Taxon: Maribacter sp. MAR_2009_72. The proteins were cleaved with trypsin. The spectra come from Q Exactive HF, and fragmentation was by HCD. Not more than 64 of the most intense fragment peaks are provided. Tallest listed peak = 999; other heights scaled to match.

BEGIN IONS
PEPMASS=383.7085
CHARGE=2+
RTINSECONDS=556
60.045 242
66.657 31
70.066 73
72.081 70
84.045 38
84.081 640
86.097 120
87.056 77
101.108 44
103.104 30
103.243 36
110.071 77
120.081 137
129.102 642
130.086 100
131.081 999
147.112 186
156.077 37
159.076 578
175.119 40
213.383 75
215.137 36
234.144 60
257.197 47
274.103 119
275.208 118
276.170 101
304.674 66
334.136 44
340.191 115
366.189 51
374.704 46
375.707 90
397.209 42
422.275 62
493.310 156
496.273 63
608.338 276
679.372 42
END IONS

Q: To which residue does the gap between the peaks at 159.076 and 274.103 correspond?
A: The residue matching the gap of 115.027 is aspartate (D), residue mass 115.027.

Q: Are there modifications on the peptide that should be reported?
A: No, there is none to report.

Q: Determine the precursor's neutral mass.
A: Taking the proton mass 1.00728 off the m/z and then multiplying by 2 gives 765.402 Da.

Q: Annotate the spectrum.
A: 147.11 -> y1 +K; 275.21 -> y2 +K; 422.28 -> y3 +F; 493.31 -> y4 +A; 608.34 -> y5 +D; 304.67 -> y5^2+; 679.37 -> y6 +A; 340.19 -> y6^2+; 159.08 -> b2 +SA; 274.10 -> b3 +D; 129.10 -> y1-H2O; 130.09 -> y1-NH3; 257.20 -> y2-H2O; 60.05 -> a1; 131.08 -> a2; 374.70 -> p-H2O^2+; 276.17 -> int(FK); 334.14 -> int(DAF); 84.08 -> imm K-NH3; 101.11 -> imm K; 120.08 -> imm F

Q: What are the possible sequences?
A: SADAFKK (high)

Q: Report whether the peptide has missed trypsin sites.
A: 1, C-terminal to K6.

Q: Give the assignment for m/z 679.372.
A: The signal at m/z 679.372 is annotated y6: the last 6 residues (ADAFKK), charge 1+.

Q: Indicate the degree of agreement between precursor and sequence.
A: theoretical_mz=383.7083; error=+0.4 ppm.